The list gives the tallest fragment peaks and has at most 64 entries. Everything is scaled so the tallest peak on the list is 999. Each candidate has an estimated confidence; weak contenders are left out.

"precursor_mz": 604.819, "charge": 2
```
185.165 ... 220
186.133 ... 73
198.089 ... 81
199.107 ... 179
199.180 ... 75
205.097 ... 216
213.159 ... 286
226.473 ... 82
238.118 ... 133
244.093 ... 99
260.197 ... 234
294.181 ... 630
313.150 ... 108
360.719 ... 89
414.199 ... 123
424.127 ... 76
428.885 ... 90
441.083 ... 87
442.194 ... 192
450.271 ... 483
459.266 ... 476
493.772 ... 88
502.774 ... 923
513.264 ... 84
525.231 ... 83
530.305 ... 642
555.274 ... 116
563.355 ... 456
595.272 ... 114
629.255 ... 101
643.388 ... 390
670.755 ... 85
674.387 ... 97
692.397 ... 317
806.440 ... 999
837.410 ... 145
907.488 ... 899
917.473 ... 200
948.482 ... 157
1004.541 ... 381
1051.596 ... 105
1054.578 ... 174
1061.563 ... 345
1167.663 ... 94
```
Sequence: FGPTNEIGVFK - 99%
Bonds covered: 8 of 10
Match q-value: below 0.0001
From protein: DNA repair protein RadA (radA, Q8KD59)
Peak labels:
199.107  int(PT)
205.097  b2+
244.093  int(NE)
294.181  y2+
313.150  int(PTN)
414.199  int(NEIG)
442.194  int(PTNE)
450.271  y4+
493.772  y9-H2O++
502.774  y9++
555.274  int(PTNEI)
563.355  y5+
629.255  b6-NH3+
674.387  y6-H2O+
692.397  y6+
806.440  y7+
907.488  y8+
1004.541  y9+
1061.563  y10+

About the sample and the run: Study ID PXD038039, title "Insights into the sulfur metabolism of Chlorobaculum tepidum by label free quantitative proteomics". Organism of origin: Chlorobaculum tepidum TLS. The sample: material: whole cell lysate; time: 40 hours post incubation. The sample was digested using trypsin. Tandem mass spectra were obtained by HCD.